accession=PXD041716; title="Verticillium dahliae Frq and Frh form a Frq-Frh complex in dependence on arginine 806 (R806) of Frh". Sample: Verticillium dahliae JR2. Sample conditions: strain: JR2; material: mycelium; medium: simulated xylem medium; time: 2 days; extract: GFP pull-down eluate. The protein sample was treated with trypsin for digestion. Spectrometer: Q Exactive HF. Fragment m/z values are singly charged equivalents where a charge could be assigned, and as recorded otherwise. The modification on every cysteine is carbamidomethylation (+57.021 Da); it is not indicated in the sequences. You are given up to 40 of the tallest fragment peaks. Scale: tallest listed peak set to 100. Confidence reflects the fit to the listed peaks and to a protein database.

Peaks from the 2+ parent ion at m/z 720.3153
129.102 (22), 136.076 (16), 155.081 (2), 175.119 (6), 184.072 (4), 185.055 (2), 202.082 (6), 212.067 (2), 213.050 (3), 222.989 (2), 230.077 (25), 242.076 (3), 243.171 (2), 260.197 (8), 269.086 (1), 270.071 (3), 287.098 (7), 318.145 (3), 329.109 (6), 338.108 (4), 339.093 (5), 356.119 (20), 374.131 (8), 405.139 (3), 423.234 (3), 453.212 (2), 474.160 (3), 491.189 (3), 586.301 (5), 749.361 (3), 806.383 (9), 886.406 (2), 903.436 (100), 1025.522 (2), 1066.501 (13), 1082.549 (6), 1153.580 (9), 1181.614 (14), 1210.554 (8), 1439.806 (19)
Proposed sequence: NDGSYPGYYTFR
Probability: 99%
Share of listed intensity explained: 68% | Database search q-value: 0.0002 | Residues whose order the peaks leave open: N1-D2, T10-F11
Annotated peaks:
y1+	175.119
y3+	423.234
y4+	586.301
y5+	749.361
y6+	806.383
y7+	903.436
y8+	1066.501
y10+	1210.554
b2+	230.077
b3+	287.098
b4+	374.131
y7-NH3+	886.406
b2-H2O+	212.067
b2-NH3+	213.050
b3-H2O+	269.086
b3-NH3+	270.071
b4-H2O+	356.119
a2+	202.082
internal PG	155.081
internal YPG	318.145
imm Y	136.076